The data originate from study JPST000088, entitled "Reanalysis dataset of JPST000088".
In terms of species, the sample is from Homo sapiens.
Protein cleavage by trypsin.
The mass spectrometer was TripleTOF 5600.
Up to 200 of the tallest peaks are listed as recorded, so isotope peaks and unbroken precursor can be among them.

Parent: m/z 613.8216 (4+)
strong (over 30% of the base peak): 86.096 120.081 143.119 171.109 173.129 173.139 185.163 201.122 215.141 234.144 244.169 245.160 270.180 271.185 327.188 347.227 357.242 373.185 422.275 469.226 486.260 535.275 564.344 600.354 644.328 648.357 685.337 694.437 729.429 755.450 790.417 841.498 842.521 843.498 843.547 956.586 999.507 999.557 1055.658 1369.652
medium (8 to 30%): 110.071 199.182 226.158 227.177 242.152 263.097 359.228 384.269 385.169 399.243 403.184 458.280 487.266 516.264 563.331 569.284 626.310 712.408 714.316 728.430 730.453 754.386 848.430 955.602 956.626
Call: SLSDIQIVQVAC[Carbamidomethyl]GYYHSLALSK 0.90
Theoretical neutral mass: 2451.2468 Da
Matched intensity: 23%
Bonds covered: 9 of 21
Protein match: Probable E3 ubiquitin-protein ligase HERC4 (HERC4, Q5GLZ8)
Residues: 133-154
Taxon: Homo sapiens
Stretches of unproven order: S1-L2, S3-D4, V8-V10, A11-Y15, H16-A19, S21-K22
Marked peaks:
  86.10 immonium L/I
  1369.65 y12
  173.13 a2
  755.45 y7
  201.12 b2
  685.34 y12^2
  347.23 y3
  234.14 y2
  644.33 b6
  385.17 b4-H2O
  110.07 immonium H
  403.18 b4
  626.31 b6-H2O
  848.43 y15^2
  516.26 b5